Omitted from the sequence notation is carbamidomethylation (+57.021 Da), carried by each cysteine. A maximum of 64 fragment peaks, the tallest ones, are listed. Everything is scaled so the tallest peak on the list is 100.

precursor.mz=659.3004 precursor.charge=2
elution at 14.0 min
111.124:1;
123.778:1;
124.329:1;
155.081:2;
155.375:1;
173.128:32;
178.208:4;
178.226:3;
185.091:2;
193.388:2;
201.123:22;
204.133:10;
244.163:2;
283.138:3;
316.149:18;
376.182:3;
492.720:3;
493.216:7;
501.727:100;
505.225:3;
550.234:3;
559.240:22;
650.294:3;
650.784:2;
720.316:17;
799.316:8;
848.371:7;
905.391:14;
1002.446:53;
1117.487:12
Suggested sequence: SLDPGQSQEGDGK
Match confidence: 99%
Modified residues: none
Elemental formula: C52H84N16O24
Calculated monoisotopic mass: 1316.5844 Da
Precursor mass error: +1.4 ppm
Matched intensity: 93%
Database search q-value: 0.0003
Observed mass: 1316.586 Da
Termini: one end was not made by the enzyme
Order taken from the database: S1-L2, S7-Q8, G10-D11, G12-K13
Fragment matches: 155.081 = int. PG | 173.128 = a2 | 201.123 = b2 | 204.133 = y2 | 283.138 = int. PGQ | 316.149 = b3 | 376.182 = y4 | 492.720 = y10-H2O^2 | 493.216 = y10-NH3^2 | 501.727 = y10^2 | 505.225 = y5 | 550.234 = y11-H2O^2 | 559.240 = y11^2 | 650.294 = prec-H2O^2 | 650.784 = prec-NH3^2 | 720.316 = y7 | 848.371 = y8 | 905.391 = y9 | 1002.446 = y10 | 1117.487 = y11

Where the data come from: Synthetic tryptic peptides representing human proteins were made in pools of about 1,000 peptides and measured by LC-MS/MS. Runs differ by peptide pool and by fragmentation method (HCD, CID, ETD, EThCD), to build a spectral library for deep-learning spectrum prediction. Instrument = Orbitrap Fusion ETD; fragmentation = HCD. No biological sample was used; the peptides were synthesised.